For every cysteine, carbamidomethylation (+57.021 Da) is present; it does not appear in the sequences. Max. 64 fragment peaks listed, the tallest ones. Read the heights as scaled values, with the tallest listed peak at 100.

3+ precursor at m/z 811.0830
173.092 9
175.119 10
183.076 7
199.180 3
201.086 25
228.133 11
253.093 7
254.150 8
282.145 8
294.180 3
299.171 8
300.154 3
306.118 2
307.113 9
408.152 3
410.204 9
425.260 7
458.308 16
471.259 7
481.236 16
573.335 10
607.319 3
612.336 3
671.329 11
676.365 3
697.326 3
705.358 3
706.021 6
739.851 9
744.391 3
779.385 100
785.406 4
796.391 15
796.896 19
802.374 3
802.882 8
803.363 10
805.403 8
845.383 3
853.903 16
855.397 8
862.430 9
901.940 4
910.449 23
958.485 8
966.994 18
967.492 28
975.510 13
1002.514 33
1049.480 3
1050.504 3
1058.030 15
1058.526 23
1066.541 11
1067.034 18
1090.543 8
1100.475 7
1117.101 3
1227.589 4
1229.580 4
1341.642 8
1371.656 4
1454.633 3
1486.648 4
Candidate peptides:
1) EAVQALIDLHNHDLGENHHLR (0.90)
Mods: none
Chemical formula: C104H163N35O33
Calculated monoisotopic mass: 2430.2153 Da
Precursor mass error: +4.9 ppm
Matched intensity: 65%
Bond coverage: 17 of 20
Protein match: Polypyrimidine tract-binding protein 1 (PTBP1, P26599)
Protein positions: 529-549
Taxon: Homo sapiens
Fragment annotation:
175.119	y1
425.260	y3
676.365	y5
805.403	y6
862.430	y7
975.510	y8
1090.543	y9
1227.589	y10
1341.642	y11
671.329	y11(2+)
739.851	y12(2+)
796.391	y13(2+)
853.903	y14(2+)
910.449	y15(2+)
966.994	y16(2+)
1002.514	y17(2+)
1066.541	y18(2+)
201.086	b2
300.154	b3
612.336	b6
785.406	b14(2+)
958.485	y8-NH3
845.383	y14-NH3(2+)
901.940	y15-NH3(2+)
1058.030	y18-NH3(2+)
183.076	b2-H2O
282.145	b3-H2O
410.204	b4-H2O
481.236	b5-H2O
173.092	a2
228.133	int(VQ)
253.093	int(HD)
299.171	int(AVQ)
796.896	y13(2+) 13C
967.492	y16(2+) 13C
1058.526	y18-NH3(2+) 13C
1067.034	y18(2+) 13C

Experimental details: The biological material was derived from Homo sapiens. Sample details: strain: K562; treatment: none (nuclear proteome); extract: nuclear extract, FASP digest; method: label-free, SAX fractionation; fraction: SAX pH 5. Frag. method: HCD.